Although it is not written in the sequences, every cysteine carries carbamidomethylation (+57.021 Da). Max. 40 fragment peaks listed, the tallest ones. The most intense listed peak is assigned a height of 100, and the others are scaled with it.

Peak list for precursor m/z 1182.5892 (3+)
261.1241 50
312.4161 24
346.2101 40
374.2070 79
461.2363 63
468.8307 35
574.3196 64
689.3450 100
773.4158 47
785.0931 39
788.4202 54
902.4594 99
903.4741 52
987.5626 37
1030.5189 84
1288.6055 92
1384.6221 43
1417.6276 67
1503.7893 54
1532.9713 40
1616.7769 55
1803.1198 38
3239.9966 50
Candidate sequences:
#1 TLPYLVSNVVELLDLEDNTEEEGANVDLDAQK (prob. 90%)
Modifications: none | Calculated mass: 3544.7308 Da | Matched intensity: 64% | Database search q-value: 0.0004
Marked peaks:
- internal-PY, 261.1241
- y3, 346.2101
- internal-LPY, 374.2070
- y4, 461.2363
- y5, 574.3196
- y6, 689.3450
- y7, 788.4202
- y8, 902.4594
- b9, 987.5626
- y10, 1030.5189
- y12, 1288.6055
- y13, 1417.6276

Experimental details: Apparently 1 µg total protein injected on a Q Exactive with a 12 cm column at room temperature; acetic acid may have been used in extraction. Digestion of the proteins employed trypsin. Precursor fragmentation: HCD.